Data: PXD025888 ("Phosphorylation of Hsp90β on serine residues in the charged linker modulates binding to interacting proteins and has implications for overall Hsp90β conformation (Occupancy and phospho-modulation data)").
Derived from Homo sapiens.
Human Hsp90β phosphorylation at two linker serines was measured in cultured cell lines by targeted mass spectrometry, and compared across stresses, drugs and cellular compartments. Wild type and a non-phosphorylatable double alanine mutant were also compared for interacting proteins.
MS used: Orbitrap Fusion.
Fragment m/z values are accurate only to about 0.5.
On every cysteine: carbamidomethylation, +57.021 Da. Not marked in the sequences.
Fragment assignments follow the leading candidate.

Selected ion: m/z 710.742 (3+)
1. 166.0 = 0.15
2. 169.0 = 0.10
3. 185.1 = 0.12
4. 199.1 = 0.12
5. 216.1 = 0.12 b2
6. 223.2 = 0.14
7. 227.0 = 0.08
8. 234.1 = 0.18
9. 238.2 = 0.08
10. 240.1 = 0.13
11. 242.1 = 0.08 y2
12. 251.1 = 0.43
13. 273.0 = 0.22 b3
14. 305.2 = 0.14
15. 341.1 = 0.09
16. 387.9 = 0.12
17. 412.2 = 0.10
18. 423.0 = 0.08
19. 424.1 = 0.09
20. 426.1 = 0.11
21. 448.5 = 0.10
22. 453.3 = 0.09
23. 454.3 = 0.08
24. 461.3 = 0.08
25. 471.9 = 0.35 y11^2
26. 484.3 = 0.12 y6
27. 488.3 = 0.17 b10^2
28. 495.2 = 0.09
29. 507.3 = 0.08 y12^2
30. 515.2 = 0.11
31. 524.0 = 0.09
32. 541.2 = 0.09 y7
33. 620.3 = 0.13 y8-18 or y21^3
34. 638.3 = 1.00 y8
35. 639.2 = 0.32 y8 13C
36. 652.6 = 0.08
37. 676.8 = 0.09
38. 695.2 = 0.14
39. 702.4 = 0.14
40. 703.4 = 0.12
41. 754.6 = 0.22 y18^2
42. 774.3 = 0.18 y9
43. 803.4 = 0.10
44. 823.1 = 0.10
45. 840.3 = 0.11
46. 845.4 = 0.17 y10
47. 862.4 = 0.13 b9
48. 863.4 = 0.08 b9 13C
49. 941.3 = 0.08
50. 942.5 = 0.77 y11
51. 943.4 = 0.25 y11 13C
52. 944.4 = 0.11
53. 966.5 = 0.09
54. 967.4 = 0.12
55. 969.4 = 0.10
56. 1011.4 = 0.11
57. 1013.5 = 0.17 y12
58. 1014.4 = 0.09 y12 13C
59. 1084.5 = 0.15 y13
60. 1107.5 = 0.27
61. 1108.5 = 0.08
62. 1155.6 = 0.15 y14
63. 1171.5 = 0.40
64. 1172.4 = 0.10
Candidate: TNGLTK(+8)PAALAAAPAK(+8)PGGAGGSK(+8)
Conf.: 99%
Not ruled out: none
Elemental formula: C73[13C]18H156N22[15N]6O29; Share of listed intensity explained: 49%; Source protein: Cullin-4A (CUL4A, Q13619); Position in protein: 18-41; Species: Homo sapiens; Precursor neutral mass: 2129.204 Da; Order not fixed by the main ion series: T1-N2, L4-K6, P7-A9, G19-G22, S23-K24